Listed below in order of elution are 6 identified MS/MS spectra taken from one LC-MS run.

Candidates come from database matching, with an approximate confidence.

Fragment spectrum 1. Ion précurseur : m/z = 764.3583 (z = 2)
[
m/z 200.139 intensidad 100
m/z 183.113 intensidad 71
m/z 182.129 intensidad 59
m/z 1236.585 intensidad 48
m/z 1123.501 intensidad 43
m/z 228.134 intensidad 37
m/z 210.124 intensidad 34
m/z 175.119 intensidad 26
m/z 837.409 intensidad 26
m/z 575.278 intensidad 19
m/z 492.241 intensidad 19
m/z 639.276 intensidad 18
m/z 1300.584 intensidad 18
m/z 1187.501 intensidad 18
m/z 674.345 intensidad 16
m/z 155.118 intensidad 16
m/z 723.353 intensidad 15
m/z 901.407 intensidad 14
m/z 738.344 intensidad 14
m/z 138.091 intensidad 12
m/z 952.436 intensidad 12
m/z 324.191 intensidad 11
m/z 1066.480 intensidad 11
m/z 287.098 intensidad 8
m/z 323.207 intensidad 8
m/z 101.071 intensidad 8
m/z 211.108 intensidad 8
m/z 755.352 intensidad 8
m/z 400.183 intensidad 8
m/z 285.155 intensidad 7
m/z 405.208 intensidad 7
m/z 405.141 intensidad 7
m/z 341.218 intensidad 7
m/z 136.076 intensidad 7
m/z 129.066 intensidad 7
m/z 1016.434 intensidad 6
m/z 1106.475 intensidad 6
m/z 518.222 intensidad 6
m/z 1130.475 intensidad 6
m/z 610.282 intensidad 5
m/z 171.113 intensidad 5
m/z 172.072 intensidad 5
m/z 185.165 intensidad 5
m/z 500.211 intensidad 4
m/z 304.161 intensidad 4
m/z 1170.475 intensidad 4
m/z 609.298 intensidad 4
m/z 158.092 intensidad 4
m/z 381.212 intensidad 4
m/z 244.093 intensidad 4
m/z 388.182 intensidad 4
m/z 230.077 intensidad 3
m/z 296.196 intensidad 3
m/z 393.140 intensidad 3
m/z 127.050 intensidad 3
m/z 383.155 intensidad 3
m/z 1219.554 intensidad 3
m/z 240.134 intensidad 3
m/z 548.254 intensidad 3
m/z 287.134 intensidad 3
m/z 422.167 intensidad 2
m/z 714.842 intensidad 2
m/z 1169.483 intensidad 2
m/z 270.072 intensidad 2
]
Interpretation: QVLGNDYVM[Oxidation]STER, firm
Chemical formula: C63H102N18O24S; Organism: Synechococcus elongatus; Order not fixed by the main ion series: Q1-V2
Fragment annotation:
175.12 → y1
304.16 → y2
405.21 → y3
492.24 → y4
639.28 → y5
738.34 → y6
901.41 → y7
1016.43 → y8
1130.48 → y9
1187.50 → y10
1300.58 → y11
228.13 → b2
341.22 → b3
1123.50 → b10
158.09 → y1-17
287.13 → y2-17
388.18 → y3-17
575.28 → y5-64
674.35 → y6-64
837.41 → y7-64
952.44 → y8-64
500.21 → y8-17^2+
1066.48 → y9-64
1169.48 → y10-18
1170.48 → y10-17
1236.59 → y11-64
210.12 → b2-18
211.11 → b2-17
323.21 → b3-18
324.19 → b3-17
381.21 → b4-17
609.30 → b6-18
610.28 → b6-17
1106.48 → b10-17
101.07 → a1
200.14 → a2
755.35 → p-18^2+
171.11 → int(LG)
172.07 → int(GN)
230.08 → int(ND)
285.16 → int(LGN)
287.10 → int(GND)
393.14 → int(NDY)
400.18 → int(LGND)
136.08 → Imm-Y

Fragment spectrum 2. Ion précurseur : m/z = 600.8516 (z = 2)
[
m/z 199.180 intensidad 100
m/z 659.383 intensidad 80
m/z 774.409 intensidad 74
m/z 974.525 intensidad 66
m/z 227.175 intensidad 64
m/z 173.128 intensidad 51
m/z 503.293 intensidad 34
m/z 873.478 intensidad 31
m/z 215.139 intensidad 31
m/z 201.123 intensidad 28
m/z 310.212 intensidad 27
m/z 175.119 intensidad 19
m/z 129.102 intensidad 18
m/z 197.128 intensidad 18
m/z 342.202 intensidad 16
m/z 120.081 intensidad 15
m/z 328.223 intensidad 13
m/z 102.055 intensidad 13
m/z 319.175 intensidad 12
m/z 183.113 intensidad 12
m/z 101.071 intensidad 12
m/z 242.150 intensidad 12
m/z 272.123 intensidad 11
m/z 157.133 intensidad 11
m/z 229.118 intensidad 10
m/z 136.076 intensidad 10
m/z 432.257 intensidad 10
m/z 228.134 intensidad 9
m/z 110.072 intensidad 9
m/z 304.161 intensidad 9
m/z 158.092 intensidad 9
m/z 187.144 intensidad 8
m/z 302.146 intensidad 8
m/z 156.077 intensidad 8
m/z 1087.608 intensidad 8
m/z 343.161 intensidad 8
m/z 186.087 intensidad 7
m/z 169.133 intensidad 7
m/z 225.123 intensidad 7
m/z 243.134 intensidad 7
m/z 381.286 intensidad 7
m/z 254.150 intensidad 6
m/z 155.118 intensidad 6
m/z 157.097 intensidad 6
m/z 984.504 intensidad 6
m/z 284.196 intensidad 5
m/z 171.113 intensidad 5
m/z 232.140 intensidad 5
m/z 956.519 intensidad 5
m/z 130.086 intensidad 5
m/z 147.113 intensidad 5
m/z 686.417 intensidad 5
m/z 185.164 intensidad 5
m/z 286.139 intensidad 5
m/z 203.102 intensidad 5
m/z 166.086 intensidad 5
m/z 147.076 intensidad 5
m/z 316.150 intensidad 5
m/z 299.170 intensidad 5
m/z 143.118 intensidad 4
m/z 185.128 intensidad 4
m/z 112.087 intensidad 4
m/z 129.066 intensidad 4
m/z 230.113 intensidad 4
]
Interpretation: ILTVDGVAISGR, firm
Chemical formula: C52H93N15O17; Order not fixed by the main ion series: G6-V7
Fragment annotation:
175.12 → y1
232.14 → y2
319.18 → y3
432.26 → y4
503.29 → y5
659.38 → y7
774.41 → y8
873.48 → y9
974.53 → y10
1087.61 → y11
227.18 → b2
328.22 → b3
158.09 → y1-17
302.15 → y3-17
956.52 → y10-18
310.21 → b3-18
199.18 → a2
129.10 → int(GV-28)
143.12 → int(VA-28)
157.10 → int(GV)
157.13 → int(AI-28)
171.11 → int(VA)
173.13 → int(TV-28)
183.11 → int(TV-18)
185.13 → int(AI)
187.14 → int(LT-28)
197.13 → int(LT-18)
201.12 → int(TV)
215.14 → int(LT)
228.13 → int(GVA)
272.12 → int(VDG)
284.20 → int(VAI)
316.15 → int(TVD)
343.16 → int(DGVA)
112.09 → Imm-R-17

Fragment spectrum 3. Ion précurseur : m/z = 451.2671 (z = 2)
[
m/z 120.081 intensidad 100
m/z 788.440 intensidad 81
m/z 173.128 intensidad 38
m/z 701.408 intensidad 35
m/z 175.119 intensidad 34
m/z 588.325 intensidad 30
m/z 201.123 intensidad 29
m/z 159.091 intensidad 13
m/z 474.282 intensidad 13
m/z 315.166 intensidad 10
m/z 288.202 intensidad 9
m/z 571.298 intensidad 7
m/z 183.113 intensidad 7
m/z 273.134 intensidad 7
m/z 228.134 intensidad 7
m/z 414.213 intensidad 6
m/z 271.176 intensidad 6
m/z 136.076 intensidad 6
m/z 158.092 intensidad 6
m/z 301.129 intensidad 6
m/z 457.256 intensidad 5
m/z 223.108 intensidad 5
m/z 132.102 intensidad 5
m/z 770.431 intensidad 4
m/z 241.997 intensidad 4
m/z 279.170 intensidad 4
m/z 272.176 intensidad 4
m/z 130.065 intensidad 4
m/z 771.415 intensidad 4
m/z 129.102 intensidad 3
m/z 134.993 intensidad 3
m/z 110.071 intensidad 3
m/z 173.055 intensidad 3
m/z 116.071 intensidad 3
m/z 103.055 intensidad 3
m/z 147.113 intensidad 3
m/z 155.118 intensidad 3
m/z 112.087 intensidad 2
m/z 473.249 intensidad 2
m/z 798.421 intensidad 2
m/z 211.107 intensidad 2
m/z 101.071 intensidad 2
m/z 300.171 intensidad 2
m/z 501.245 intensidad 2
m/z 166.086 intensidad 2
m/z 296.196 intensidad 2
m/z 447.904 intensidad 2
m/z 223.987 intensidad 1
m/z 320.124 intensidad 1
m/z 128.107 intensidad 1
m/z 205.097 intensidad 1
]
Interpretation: ISLNWLR, firm
Chemical formula: C42H68N12O10; Order not fixed by the main ion series: none
Fragment annotation:
175.12 → y1
288.20 → y2
474.28 → y3
588.33 → y4
701.41 → y5
788.44 → y6
201.12 → b2
158.09 → y1-17
271.18 → y2-17
457.26 → y3-17
571.30 → y4-17
770.43 → y6-18
771.42 → y6-17
183.11 → b2-18
296.20 → b3-18
173.13 → a2
228.13 → int(LN)
272.18 → int(WL-28)
273.13 → int(NW-28)
300.17 → int(WL)
301.13 → int(NW)
315.17 → int(SLN)
414.21 → int(LNW)
501.25 → int(SLNW)
112.09 → Imm-R-17
159.09 → Imm-W

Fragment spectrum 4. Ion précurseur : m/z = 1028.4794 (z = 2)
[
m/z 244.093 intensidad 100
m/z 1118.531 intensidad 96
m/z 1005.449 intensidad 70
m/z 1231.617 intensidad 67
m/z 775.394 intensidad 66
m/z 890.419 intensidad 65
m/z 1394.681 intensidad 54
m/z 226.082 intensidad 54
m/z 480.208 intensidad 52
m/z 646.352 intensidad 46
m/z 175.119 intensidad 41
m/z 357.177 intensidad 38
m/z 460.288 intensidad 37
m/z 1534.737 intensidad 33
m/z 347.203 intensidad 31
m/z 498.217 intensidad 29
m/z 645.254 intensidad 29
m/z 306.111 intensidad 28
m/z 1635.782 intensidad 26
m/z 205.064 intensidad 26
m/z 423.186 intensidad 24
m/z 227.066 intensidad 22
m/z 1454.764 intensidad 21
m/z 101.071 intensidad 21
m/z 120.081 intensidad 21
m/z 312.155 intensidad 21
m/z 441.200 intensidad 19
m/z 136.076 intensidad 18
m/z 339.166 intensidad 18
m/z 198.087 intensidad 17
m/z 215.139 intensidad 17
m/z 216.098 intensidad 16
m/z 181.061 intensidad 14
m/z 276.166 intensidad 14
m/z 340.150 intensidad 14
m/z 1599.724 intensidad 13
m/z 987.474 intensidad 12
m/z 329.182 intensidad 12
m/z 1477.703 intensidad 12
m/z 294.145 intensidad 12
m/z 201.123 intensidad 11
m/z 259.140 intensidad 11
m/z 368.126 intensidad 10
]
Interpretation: QDITGM[Oxidation]YLLDDEGELATR, firm
Chemical formula: C86H138N22O34S; Organism: Synechococcus elongatus; Order not fixed by the main ion series: Q1-D2, T4-M6, G13-E14
Fragment annotation:
175.12 → y1
276.17 → y2
347.20 → y3
460.29 → y4
646.35 → y6
775.39 → y7
890.42 → y8
1005.45 → y9
1118.53 → y10
1231.62 → y11
1394.68 → y12
244.09 → b2
357.18 → b3
259.14 → y2-17
1534.74 → y14-64
1635.78 → y15-64
226.08 → b2-18
227.07 → b2-17
339.17 → b3-18
340.15 → b3-17
441.20 → b4-17
498.22 → b5-17
645.25 → b6-17
101.07 → a1
216.10 → a2
329.18 → a3
205.06 → int(GM[Oxidation])
215.14 → int(IT)
306.11 → int(TGM[Oxidation])
368.13 → int(GM[Oxidation]Y)
136.08 → Imm-Y

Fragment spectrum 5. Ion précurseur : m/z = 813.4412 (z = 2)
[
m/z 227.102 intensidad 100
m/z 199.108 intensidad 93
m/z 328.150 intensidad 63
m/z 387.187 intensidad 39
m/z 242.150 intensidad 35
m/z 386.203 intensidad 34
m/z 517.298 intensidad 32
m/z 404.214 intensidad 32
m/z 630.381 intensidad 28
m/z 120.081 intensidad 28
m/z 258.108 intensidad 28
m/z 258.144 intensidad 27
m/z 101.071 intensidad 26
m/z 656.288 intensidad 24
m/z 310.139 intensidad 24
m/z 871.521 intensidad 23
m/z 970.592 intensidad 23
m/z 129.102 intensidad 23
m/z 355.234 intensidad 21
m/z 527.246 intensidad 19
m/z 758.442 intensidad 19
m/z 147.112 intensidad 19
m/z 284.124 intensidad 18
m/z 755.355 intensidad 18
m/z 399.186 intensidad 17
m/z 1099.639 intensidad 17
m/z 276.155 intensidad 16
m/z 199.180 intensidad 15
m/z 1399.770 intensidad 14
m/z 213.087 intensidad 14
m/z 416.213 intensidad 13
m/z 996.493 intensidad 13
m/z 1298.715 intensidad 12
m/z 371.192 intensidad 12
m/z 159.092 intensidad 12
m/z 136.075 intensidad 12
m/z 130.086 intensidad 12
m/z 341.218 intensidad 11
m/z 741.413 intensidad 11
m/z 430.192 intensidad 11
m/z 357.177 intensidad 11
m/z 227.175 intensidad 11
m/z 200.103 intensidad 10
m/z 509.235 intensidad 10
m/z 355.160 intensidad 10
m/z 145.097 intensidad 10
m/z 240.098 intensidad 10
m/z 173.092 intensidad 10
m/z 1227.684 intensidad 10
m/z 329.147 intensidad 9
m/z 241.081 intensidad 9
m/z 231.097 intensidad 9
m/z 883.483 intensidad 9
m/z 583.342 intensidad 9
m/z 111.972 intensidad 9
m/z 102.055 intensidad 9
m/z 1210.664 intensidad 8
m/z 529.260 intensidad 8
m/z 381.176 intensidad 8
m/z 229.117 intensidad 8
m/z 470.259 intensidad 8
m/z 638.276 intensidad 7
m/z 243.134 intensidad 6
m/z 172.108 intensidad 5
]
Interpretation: PETAQEVLQLIQEK, firm
Chemical formula: C71H120N18O25; Order not fixed by the main ion series: P1-E2
Fragment annotation:
147.11 → y1
276.16 → y2
404.21 → y3
517.30 → y4
630.38 → y5
758.44 → y6
871.52 → y7
970.59 → y8
1099.64 → y9
1227.68 → y10
1399.77 → y12
227.10 → b2
328.15 → b3
399.19 → b4
527.25 → b5
656.29 → b6
755.36 → b7
996.49 → b9
129.10 → y1-18
130.09 → y1-17
258.14 → y2-18
386.20 → y3-18
387.19 → y3-17
741.41 → y6-17
1210.66 → y10-17
310.14 → b3-18
381.18 → b4-18
509.24 → b5-18
638.28 → b6-18
199.11 → a2
371.19 → a4
145.10 → int(TA-28)
172.11 → int(AQ-28)
173.09 → int(TA)
199.18 → int(LI-28)
200.10 → int(AQ)
213.09 → int(ET-18)
227.18 → int(LI)
229.12 → int(EV)
231.10 → int(ET)
240.10 → int(QE-18)
242.15 → int(LQ)
258.11 → int(QE)
329.15 → int(AQE)
341.22 → int(VLQ)
355.23 → int(LQL)
357.18 → int(QEV)
430.19 → int(ETAQ)
470.26 → int(QEVL)
101.07 → Imm-Q
102.06 → Imm-E

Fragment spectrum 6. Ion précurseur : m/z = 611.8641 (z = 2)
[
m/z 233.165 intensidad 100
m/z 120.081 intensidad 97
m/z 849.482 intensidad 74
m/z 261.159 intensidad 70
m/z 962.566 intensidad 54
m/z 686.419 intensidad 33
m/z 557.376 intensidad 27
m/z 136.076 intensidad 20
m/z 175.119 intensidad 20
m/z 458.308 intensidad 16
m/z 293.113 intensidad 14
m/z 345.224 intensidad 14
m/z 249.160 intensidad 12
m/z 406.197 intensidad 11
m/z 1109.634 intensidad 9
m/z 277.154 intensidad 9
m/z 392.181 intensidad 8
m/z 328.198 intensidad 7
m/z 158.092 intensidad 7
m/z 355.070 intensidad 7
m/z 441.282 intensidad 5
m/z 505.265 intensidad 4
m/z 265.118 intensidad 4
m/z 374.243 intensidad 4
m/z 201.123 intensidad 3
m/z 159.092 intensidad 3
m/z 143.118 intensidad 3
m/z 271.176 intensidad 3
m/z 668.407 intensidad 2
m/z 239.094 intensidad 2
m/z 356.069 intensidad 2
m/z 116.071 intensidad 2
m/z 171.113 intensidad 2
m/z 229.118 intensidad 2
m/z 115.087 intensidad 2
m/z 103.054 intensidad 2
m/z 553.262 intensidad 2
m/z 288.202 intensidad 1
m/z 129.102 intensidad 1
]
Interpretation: LFIYEVIGLR, firm
Chemical formula: C60H95N13O14; Organism: Synechococcus elongatus; Order not fixed by the main ion series: none
Fragment annotation:
175.12 → y1
288.20 → y2
345.22 → y3
458.31 → y4
557.38 → y5
686.42 → y6
849.48 → y7
962.57 → y8
1109.63 → y9
261.16 → b2
374.24 → b3
158.09 → y1-17
271.18 → y2-17
328.20 → y3-17
441.28 → y4-17
668.41 → y6-18
233.17 → a2
143.12 → int(IG-28)
171.11 → int(IG)
201.12 → int(EV-28)
229.12 → int(EV)
249.16 → int(IY-28)
265.12 → int(YE-28)
277.15 → int(IY)
293.11 → int(YE)
392.18 → int(YEV)
406.20 → int(IYE)
505.27 → int(IYEV)
553.26 → int(FIYE)
120.08 → Imm-F
136.08 → Imm-Y

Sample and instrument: Origin (species): Synechococcus elongatus PCC 7942 = FACHB-805. The sample: strain: PCC 7942; material: isolated thylakoid membranes; genotype: wild type; medium: BG11; treatment: growth light (40 µmol photons m-2 s-1); time: 14 days. Digestion protease: trypsin. The mass spectrometer was Q Exactive.